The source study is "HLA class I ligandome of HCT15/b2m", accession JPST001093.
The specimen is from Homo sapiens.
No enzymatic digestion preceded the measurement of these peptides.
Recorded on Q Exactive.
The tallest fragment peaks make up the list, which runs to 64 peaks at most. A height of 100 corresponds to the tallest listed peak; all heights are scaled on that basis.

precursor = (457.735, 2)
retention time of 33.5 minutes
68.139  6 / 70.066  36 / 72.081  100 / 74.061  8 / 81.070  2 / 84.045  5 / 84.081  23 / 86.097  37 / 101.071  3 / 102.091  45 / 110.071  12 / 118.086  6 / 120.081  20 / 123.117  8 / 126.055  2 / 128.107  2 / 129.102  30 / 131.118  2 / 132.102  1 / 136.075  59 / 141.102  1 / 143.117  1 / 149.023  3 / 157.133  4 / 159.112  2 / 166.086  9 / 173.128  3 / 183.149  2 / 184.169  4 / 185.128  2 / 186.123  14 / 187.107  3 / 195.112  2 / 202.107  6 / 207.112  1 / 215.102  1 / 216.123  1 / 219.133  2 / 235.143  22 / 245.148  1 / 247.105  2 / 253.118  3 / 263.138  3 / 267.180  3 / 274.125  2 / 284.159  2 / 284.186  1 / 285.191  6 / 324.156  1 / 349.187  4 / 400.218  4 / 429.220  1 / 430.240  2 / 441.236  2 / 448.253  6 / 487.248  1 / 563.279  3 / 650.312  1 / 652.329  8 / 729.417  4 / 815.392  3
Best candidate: VYGKVDSF (prob. 0.95)
Molecular formula: C43H63N9O13; Backbone bonds with an ion: 5 of 7; Protein: Alpha-1,6-mannosylglycoprotein 6-beta-N-acetylglucosaminyltransferase A (MGAT5, Q09328); Species: Homo sapiens; Measured neutral mass: 913.455 Da; Order taken from the database: G3-K4, V5-D6
Assigned peaks: V immonium 72.081, Y immonium 136.075, K-NH3 immonium 84.081, a2 235.143, F immonium 120.081, int. GK 186.123, y1 166.086, y6 652.329, b4 448.253, int. GKV 285.191, int. GKVD 400.218, int. YGK 349.187, y7 815.392, int. VD-CO 187.107, y2 253.118, b2 263.138, b4-H2O 430.240, int. VD 215.102